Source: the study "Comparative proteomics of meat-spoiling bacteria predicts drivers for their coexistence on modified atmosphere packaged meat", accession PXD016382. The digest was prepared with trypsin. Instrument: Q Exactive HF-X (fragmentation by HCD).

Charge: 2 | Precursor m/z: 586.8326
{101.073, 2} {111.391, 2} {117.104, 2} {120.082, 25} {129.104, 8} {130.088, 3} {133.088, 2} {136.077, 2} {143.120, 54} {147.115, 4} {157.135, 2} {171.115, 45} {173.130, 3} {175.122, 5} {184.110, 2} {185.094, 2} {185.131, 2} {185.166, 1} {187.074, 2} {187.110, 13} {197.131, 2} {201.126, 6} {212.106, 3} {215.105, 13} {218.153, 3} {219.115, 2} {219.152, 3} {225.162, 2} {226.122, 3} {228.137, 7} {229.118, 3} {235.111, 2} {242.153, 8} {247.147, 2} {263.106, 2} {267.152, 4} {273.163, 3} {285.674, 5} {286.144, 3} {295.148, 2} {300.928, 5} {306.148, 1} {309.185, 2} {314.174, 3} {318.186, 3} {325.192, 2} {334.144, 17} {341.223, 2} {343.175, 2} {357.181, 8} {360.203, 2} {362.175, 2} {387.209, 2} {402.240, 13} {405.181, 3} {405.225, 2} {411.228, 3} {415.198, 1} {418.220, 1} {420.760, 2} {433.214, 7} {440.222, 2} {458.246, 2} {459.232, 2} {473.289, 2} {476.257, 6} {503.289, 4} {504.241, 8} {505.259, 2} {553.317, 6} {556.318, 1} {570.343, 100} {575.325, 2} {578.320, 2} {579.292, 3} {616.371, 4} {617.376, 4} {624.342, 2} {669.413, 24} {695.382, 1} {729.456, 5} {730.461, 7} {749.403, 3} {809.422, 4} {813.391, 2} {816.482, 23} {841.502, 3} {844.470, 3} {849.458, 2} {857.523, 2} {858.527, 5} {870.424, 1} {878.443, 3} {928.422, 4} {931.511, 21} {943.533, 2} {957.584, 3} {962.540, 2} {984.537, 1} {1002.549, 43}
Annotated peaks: 175.122 y1, 360.203 y3, 473.289 y4, 570.343 y5, 285.674 y5^2, 669.413 y6, 816.482 y7, 931.511 y8, 1002.549 y9, 171.115 b2, 242.153 b3, 357.181 b4, 343.175 y3-NH3, 553.317 y5-NH3, 984.537 y9-H2O, 143.120 a2, 578.320 p-NH3^2, 187.074 AD internal, 197.131 VP internal, 219.152 FV-CO internal, 228.137 LN internal, 235.111 DF-CO internal, 247.147 FV internal, 263.106 DF internal, 286.144 VAD internal, 325.192 PLN internal, 334.144 ADF internal, 362.175 DFV internal, 433.214 VADF internal, 459.232 DFVP internal, 120.082 immonium F
First choice: AVADFVPLNAR
How sure: 99%
Next best: nothing close
Modified residues: none; Molecular formula: C53H85N15O15; Calculated mass: 1171.6350 Da; Error: +13.4 ppm; Explained intensity: 65%; Bonds covered: 8 of 10; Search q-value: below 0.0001; Neutral mass: 1171.651 Da
Another precursor seems to contribute: DVVQLITPGTK, charge 2, m/z 585.85; its peaks: 147.115 y1, 215.105 b2, 314.174 b3, 402.240 y4, 503.289 y5, 616.371 y6, 729.456 y7, 857.523 y8